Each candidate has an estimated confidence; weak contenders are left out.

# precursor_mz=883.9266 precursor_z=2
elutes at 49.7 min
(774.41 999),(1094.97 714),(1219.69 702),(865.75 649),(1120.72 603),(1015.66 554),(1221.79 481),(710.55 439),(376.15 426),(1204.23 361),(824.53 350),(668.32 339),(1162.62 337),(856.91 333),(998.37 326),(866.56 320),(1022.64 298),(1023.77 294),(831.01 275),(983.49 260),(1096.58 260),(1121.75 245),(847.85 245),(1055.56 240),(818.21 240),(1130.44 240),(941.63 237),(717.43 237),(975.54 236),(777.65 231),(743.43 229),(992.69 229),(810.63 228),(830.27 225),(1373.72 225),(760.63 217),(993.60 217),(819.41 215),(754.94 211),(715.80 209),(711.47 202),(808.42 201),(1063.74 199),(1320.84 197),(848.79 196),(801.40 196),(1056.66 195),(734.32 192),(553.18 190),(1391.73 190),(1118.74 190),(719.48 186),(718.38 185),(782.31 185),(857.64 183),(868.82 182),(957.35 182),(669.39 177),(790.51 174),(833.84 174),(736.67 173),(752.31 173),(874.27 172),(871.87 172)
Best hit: EETSTGFQLGDLIGD(+57.02)K (prob. 0.65); else EETSTGFQLGDLIGDK(+57.02) (prob. 0.05)
These differ only in where the modification sits.
Neutral mass: 1765.839 Da
Fragment ions for the first candidate: y3 = 376.15 | y6 = 717.43 | b7-18 = 734.32 | b7 = 752.31 | y14^2 = 754.94 | y7 = 774.41 | b9-18 = 975.54 | y9 = 1015.66 | y10 = 1162.62 | y11 = 1219.69 | b13-18 = 1373.72 | b13 = 1391.73

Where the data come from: This one is from Bacillus subtilis subsp. subtilis str. 168. Sample details: strain: 168 trp+; material: cells (intracellular proteins); extract: Lys-C digest; method: LTQ Orbitrap Elite, CID. Fragment ions were generated by CID. Fragments were measured at unit resolution, so match them within 0.5 m/z.